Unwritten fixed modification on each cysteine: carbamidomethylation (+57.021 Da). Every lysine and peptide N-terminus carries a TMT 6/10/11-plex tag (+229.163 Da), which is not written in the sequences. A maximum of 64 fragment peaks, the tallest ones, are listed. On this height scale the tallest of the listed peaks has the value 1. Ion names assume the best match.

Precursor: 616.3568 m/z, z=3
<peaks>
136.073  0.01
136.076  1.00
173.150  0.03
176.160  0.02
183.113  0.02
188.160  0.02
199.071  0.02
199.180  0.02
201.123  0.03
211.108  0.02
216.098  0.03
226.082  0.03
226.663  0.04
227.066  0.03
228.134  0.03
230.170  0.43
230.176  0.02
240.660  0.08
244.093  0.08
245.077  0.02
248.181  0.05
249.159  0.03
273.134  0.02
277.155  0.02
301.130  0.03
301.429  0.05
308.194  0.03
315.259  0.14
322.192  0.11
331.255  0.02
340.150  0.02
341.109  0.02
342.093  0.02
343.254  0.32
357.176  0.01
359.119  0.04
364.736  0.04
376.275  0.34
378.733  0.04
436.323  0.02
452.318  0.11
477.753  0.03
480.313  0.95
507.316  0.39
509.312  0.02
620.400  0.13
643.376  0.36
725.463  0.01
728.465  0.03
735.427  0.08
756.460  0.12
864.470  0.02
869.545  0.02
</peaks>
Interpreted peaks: 136.076: imm. Y, 216.098: int. NE-28, 226.082: int. NE-18, 227.066: int. ED-18, 228.134: int. LN, 230.170: tag ion, 240.660: b2(2+), 244.093: int. NE, 245.077: int. ED, 249.159: int. YL-28, 273.134: int. HY-28, 277.155: int. YL, 301.130: int. HY, 315.259: a1, 322.192: b3(2+), 341.109: int. NED-18, 343.254: b1, 357.176: int. LNE, 359.119: int. NED, 376.275: y1, 378.733: b4(2+), 452.318: a2, 480.313: b2, 507.316: y2, 620.400: y3, 643.376: b3, 728.465: a4, 735.427: y4, 756.460: b4, 864.470: y5, 869.545: b5
Match: IHYLLNEDIMK [99%]
Modifications: only the fixed ones | Formula: C79[13C]8H141N17[15N]2O22S | Monoisotopic mass: 1846.0428 Da | Error: +3.1 ppm | Intensity explained: 90% | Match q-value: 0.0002 | Protein match: Pregnancy zone protein (Pzp, Q61838) | Protein's organism: Mus musculus | Neutral mass: 1846.049 Da

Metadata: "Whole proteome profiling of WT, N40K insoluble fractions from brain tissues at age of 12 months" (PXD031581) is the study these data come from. Organism of origin: Mus musculus. Recorded for this sample: run type: fraction series; material: hippocampus; time: 12 months of age; extract: RIPA-insoluble fraction (8 M urea, 2% SDS); tmt mix: wild type and N40K transgenic; fraction: 28. Enzyme used for proteolysis: trypsin. The spectra come from Q Exactive HF, and fragmentation was by HCD.